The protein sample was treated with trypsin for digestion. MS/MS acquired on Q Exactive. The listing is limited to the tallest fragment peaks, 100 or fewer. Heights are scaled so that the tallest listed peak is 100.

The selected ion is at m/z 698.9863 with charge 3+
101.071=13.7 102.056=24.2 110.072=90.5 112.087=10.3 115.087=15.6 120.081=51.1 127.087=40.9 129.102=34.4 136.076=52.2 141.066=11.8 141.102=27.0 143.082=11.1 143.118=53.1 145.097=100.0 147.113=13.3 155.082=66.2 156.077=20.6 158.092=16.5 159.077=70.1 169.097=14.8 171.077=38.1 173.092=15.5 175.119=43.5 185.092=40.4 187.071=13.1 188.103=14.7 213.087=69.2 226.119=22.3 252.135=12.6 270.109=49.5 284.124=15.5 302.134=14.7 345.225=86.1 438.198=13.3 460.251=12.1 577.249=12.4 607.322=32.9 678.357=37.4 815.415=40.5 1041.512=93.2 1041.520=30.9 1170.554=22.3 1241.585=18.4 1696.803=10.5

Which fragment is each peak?
int AT-CO = 145.097, y9 = 1041.512, immonium H = 110.072, y3 = 345.225, a2 = 159.077, int PD = 213.087, int GP = 155.082, immonium F = 120.081, int PDG = 270.109, y1 = 175.119, int GP-CO = 127.087, y7 = 815.415, int PD-CO = 185.092, y6 = 678.357, y5 = 607.322, int AP-CO = 141.102, immonium E = 102.056, y10 = 1170.554, int GPA = 226.119, y11 = 1241.585, y1-NH3 = 158.092, int AT = 173.092, b3 = 284.124, int AP = 169.097, int ATE = 302.134, int PDGPA = 438.198, b2 = 187.071, y4 = 460.251, y16 = 1696.803, immonium R-NH3 = 112.087

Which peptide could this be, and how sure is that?
DAPDGPATEAEPEHAFDGLR [0.99]

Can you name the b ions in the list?
b2 and b3.

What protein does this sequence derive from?
Plectin (PLEC, A0A9L0RSR0), residues 2861 to 2880.